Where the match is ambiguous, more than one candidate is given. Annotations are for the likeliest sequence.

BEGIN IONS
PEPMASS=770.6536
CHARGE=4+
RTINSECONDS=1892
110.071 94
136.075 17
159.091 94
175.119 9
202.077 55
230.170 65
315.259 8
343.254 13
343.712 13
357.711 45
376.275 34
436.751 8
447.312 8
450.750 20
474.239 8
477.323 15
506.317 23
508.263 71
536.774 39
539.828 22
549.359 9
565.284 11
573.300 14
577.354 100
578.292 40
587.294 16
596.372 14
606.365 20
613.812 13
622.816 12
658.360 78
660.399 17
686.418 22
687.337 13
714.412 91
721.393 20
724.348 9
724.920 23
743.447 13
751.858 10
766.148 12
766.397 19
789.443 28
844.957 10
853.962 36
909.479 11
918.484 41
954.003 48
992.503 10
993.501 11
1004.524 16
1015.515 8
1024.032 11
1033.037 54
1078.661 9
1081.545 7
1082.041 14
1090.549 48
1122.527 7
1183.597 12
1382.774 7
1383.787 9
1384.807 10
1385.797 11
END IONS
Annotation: 376.275 is y1 +K(tmt), 477.323 is y2 +T, 606.365 is y3 +E, 721.393 is y4 +D, 539.828 is y5++ +K(tmt), 596.372 is y6++ +I, 660.399 is y7++ +Q, 724.920 is y8++ +E, 789.443 is y9++ +E, 853.962 is y10++ +E, 918.484 is y11++ +E, 954.003 is y12++ +A, 1004.524 is y13++ +T, 1033.037 is y14++ +G, 1090.549 is y15++ +D, 1183.597 is y16++ +W, 343.254 is b1 +(tmt)-I, 506.317 is b2 +Y, 577.354 is b3 +A, 714.412 is b4 +H, 357.711 is b4++, 450.750 is b5++ +W, 1015.515 is b6 +D, 508.263 is b6++, 536.774 is b7++ +G, 587.294 is b8++ +T, 622.816 is b9++ +A, 687.337 is b10++ +E, 751.858 is b11++ +E, 844.957 is y10-H2O++, 909.479 is y11-H2O++, 1024.032 is y14-H2O++, 1081.545 is y15-H2O++, 1082.041 is y15-NH3++, 578.292 is b8-H2O++, 613.812 is b9-H2O++, 315.259 is a1, 549.359 is a3, 686.418 is a4, 766.148 is precursor-H2O++++, 766.397 is precursor-NH3++++, 110.071 is immonium H, 136.075 is immonium Y, 159.091 is immonium W, 230.170 is intact tag
Hits:
1) (tmt)-IYAHWDGTAEEEEQIK(tmt)DETK(tmt) | 0.99
Molecular formula: C128[13C]12H214N29[15N]3O45
Theoretical neutral mass: 3078.5754 Da
Precursor mass error: +3.2 ppm
Cleavages seen: 19 of 19
Measured neutral mass: 3078.585 Da
Specificity: one end was not made by the enzyme
Order taken from the database: none

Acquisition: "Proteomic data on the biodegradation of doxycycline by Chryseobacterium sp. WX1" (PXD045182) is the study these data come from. Sample origin: Chryseobacterium sp. P567. Sample details: strain: WX1; material: cells; time: 24 h; medium: doxycycline degradation medium. Peptides were produced with trypsin as the protease. Recorded with HCD fragmentation (instrument: Orbitrap Exploris 480).